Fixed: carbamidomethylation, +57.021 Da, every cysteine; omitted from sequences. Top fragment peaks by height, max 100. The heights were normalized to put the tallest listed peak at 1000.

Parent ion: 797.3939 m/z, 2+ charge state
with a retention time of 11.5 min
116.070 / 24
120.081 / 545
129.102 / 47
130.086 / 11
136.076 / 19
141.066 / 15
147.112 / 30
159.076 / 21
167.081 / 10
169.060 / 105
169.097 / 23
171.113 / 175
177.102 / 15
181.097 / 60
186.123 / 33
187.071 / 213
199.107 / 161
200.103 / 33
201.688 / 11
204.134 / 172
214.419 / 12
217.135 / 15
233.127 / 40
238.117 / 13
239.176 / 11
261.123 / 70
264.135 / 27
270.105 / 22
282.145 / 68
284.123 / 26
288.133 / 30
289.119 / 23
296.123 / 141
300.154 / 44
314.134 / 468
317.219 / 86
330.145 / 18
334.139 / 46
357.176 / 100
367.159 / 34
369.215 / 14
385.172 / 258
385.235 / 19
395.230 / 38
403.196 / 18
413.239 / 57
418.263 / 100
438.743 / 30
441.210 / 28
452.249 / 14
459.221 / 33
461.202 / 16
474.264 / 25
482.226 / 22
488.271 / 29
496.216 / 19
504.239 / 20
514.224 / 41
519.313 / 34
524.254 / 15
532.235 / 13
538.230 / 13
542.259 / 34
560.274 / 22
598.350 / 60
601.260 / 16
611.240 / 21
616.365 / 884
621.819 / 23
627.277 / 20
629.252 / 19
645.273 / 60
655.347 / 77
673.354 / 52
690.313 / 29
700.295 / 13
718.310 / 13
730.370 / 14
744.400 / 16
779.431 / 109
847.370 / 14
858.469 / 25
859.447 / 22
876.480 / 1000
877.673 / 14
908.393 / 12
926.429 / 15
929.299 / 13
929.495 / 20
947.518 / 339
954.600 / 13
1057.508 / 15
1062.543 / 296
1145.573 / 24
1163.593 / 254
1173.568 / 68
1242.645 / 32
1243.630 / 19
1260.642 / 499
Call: EGFPTDAPYPTTLGK [99%]
Mods: none; Formula: C73H108N16O24; Monoisotopic mass: 1592.7722 Da; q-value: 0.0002; Measured neutral mass: 1592.773 Da; Residues whose order the peaks leave open: E1-G2
Peaks accounted for: 147.112 -> y1, 204.134 -> y2, 317.219 -> y3, 418.263 -> y4, 519.313 -> y5, 616.365 -> y6, 779.431 -> y7, 876.480 -> y8, 438.743 -> y8²⁺, 947.518 -> y9, 474.264 -> y9²⁺, 1062.543 -> y10, 1163.593 -> y11, 1260.642 -> y12, 187.071 -> b2, 334.139 -> b3, 532.235 -> b5, 718.310 -> b7, 129.102 -> y1-H2O, 130.086 -> y1-NH3, 186.123 -> y2-H2O, 598.350 -> y6-H2O, 858.469 -> y8-H2O, 859.447 -> y8-NH3, 1145.573 -> y11-H2O, 1242.645 -> y12-H2O, 1243.630 -> y12-NH3, 621.819 -> y12-H2O²⁺, 169.060 -> b2-H2O, 514.224 -> b5-H2O, 629.252 -> b6-H2O, 700.295 -> b7-H2O, 159.076 -> a2, 690.313 -> a7, 169.097 -> int(AP), 171.113 -> int(LG), 181.097 -> int(PT-H2O), 199.107 -> int(PT), 233.127 -> int(PY-CO), 261.123 -> int(PY), 282.145 -> int(PTT-H2O), 284.123 -> int(DAP), 296.123 -> int(PTD-H2O), 300.154 -> int(PTT), 314.134 -> int(PTD), 385.172 -> int(PTDA), 403.196 -> int(GFPT), 413.239 -> int(PTTL), 459.221 -> int(PYPT), 461.202 -> int(FPTD), 482.226 -> int(PTDAP), 560.274 -> int(PYPTT), 673.354 -> int(PYPTTL), 120.081 -> imm. F, 136.076 -> imm. Y

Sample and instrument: Enzyme: trypsin. Spectrometer: Orbitrap Fusion Lumos.